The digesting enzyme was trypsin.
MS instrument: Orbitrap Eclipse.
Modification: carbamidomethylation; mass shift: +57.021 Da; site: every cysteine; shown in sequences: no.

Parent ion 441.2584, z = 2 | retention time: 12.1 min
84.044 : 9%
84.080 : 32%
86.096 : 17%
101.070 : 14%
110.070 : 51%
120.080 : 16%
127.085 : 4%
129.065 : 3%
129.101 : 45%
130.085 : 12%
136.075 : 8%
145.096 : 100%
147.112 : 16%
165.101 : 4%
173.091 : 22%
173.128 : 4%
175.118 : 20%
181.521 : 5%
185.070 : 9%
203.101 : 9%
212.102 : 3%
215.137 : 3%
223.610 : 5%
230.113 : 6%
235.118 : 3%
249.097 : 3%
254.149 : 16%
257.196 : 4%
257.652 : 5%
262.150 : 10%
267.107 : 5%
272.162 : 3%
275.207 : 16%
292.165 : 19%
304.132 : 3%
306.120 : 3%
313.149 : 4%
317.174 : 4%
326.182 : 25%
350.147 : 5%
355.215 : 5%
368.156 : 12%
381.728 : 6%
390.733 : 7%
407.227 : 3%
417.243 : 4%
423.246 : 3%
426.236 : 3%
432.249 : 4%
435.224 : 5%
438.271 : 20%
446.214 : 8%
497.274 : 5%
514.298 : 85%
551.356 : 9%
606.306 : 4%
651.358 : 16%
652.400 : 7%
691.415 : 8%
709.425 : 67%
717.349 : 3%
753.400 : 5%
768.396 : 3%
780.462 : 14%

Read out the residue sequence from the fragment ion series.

The 2+ precursor at m/z 441.2584 corresponds to a neutral mass of 880.502 Da.

y series from the C-terminal end, starting value H2O + H+ (19.018):
y1 147.112: +128.094 = K
y2 275.207: +128.095 = K
y3 438.271: +163.064 = Y
y4 551.356: +113.085 = L/I
y5 652.400: +101.044 = T
y6 709.425: +57.025 = G
y7 780.462: +71.037 = A
Difference between MH+ and the last y ion: 101.05 = T

Here is the b series, read from the N-terminus and starting from a proton (1.007):
b2 173.091: +172.084 = perhaps A + T (order unknown)
b3 230.113: +57.022 = G

So the match is TAGTIYKK, and its mass works out to 880.502 Da. Note that the steps do not separate L from I.

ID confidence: 99%
Peaks accounted for: 84.080 immonium K-NH3; 86.096 immonium L/I; 101.070 internal AG-CO; 129.065 internal AG; 129.101 y1-H2O; 130.085 y1-NH3; 136.075 immonium Y; 145.096 a2; 147.112 y1; 173.091 b2; 212.102 b3-H2O; 215.137 internal TI; 230.113 b3; 254.149 internal GTI-H2O; 257.196 y2-H2O; 272.162 internal GTI; 275.207 y2; 292.165 internal YK; 313.149 b4-H2O; 355.215 y6++; 381.728 y7-H2O++; 390.733 y7++; 426.236 b5-H2O; 432.249 prec-H2O++; 435.224 internal GTIY; 438.271 y3; 551.356 y4; 652.400 y5; 691.415 y6-H2O; 709.425 y6; 780.462 y7